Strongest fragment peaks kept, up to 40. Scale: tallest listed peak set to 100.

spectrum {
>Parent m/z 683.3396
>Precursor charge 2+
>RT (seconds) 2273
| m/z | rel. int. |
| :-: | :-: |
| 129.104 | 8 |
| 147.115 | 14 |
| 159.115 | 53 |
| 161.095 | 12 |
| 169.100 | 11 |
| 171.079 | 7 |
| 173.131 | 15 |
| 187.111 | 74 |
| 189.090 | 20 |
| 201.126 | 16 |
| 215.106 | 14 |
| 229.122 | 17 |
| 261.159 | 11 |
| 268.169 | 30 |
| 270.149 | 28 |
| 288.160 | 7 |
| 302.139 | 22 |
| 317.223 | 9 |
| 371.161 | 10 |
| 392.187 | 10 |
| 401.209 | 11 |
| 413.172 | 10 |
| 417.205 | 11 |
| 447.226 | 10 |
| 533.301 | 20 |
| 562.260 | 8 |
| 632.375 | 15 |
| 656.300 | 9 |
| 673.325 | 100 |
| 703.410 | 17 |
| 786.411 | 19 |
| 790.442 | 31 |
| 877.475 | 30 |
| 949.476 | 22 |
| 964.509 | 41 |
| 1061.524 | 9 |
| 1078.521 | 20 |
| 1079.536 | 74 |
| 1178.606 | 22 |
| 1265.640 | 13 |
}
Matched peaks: y1 +K = 147.115, y2 +N = 261.159, y4 +AD = 447.226, y6 +PE = 673.325, y7 +I = 786.411, y8 +Y = 949.476, y9 +E = 1078.521, b2 +TS = 189.090, b3 +V = 288.160, b4 +E = 417.205, y1-H2O = 129.104, y6-NH3 = 656.300, b2-H2O = 171.079, b3-H2O = 270.149, b5-H2O = 562.260, a2 = 161.095, internal VEY = 392.187, internal PEAD = 413.172
Best candidate: TSVEYIPEADNK
Reliability: confident
Calculated mass: 1364.6460 Da
Error: +13.7 ppm
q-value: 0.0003
Observed mass: 1364.665 Da
Further peaks fit a co-eluting peptide: VSVDSSSAVTDAVK/2 at m/z 682.86, with b2 = 187.111, y3 = 317.223, b4 = 401.209, y5 = 533.301, y6 = 632.375, y7 = 703.410, y8 = 790.442, y9 = 877.475, y10 = 964.509, y11 = 1079.536, y12 = 1178.606, y13 = 1265.640

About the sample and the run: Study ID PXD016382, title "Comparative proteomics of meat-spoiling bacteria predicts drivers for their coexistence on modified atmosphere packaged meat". The enzyme used for digestion was trypsin. Precursors were fragmented using HCD; instrument: Q Exactive HF-X.